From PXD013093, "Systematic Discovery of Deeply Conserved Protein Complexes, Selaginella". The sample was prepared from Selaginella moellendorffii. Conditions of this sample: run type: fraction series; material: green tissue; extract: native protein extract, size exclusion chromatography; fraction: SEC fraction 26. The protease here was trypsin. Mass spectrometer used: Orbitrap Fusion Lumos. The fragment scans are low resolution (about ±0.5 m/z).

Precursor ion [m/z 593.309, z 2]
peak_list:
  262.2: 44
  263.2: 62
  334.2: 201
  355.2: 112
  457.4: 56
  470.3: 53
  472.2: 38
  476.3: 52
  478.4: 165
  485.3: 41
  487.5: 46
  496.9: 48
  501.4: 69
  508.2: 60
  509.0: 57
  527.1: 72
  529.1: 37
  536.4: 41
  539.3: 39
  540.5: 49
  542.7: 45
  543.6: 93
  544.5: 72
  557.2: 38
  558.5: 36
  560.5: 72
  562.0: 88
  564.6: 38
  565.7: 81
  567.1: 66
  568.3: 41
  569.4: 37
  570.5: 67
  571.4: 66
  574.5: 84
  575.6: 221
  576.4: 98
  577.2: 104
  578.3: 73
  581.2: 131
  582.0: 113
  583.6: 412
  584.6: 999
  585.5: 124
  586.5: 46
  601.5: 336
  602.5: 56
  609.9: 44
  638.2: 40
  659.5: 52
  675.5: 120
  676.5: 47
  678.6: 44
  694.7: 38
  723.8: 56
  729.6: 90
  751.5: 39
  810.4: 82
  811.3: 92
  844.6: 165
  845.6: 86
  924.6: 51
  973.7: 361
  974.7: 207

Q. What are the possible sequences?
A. VLEDQPELSR
Probability correct: 99%

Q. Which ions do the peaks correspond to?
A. 262.2 y_2; 601.5 y_5; 729.6 y_6; 844.6 y_7; 973.7 y_8; 457.4 b_4; 811.3 b_7; 924.6 b_8; 478.4 y_8-H2O++; 584.6 prec-H2O++; 602.5 y_5 M+1; 845.6 y_7 M+1; 974.7 y_8 M+1

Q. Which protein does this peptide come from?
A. Coenzyme Q-binding protein COQ10 START domain-containing protein (SELMODRAFT_48440, D8RME2), residues 33 to 42.